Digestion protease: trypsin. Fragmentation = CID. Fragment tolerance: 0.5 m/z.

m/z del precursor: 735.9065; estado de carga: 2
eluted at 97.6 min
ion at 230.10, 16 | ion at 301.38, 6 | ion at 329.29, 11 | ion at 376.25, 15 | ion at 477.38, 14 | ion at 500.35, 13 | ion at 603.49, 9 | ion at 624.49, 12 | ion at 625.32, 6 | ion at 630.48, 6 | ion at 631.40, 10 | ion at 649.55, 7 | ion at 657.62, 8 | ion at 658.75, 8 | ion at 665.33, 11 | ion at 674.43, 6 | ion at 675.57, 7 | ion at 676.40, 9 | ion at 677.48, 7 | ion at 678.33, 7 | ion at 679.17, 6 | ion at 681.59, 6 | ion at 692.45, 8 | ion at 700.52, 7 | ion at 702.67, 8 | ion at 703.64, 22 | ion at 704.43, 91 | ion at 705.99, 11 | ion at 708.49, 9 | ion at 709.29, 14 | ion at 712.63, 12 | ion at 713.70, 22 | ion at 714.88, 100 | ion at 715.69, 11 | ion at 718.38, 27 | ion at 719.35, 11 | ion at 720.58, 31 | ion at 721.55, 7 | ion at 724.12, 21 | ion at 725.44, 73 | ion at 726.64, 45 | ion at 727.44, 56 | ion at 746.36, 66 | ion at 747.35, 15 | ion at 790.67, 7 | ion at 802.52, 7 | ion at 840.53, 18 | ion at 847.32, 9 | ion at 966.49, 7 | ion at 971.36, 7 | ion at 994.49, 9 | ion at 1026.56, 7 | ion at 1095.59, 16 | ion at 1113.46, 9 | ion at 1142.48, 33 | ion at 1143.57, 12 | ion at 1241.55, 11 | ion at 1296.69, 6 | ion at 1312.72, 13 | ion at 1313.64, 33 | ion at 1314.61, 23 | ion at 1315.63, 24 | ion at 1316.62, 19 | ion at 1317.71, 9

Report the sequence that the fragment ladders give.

The neutral mass of the precursor (m/z 735.9065, 2+) is 1469.798 Da.

y series from the C-terminal end, starting value H2O + H+ (19.018):
y1 376.25: +357.23 = K(+229.16)
y2 477.38: +101.13 = T
y3 624.49: +147.11 = F
y4 725.44: +100.95 = T
y5 840.53: +115.09 = D
y? 1142.48: +301.95 = unidentified residues
Whole peptide (MH+) minus the last y ion: 328.33 = V with the terminal +229.16

Stepping through the b ions from the N-terminus, beginning from a proton (1.007):
b1 329.29: +328.28 = V with the terminal +229.16
b3 500.35: +171.06 = a gap, perhaps G + N
b4 631.40: +131.05 = M
b5 746.36: +114.96 = D
b6 847.32: +100.96 = T
b7 994.49: +147.17 = F
b8 1095.59: +101.10 = T
Gap between the last b ion and the whole peptide (MH+, less water): 357.21 = K(+229.16)

Partial sequence: (+229.16)-V<171.06>MDTFTK(+229.16).

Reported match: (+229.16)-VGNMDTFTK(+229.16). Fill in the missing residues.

- GN: calculated 171.064, observed 171.06
The peptide's calculated mass is 1469.795 Da.

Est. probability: 99%
Assignments: 376.25 -> y1, 477.38 -> y2, 624.49 -> y3, 725.44 -> y4, 840.53 -> y5, 1142.48 -> y8, 329.29 -> b1, 500.35 -> b3, 631.40 -> b4, 746.36 -> b5, 847.32 -> b6, 994.49 -> b7, 1095.59 -> b8, 708.49 -> y4-NH3, 301.38 -> a1, 718.38 -> a5, 966.49 -> a7, 625.32 -> y3 13C, 747.35 -> b5 13C, 1143.57 -> y8 13C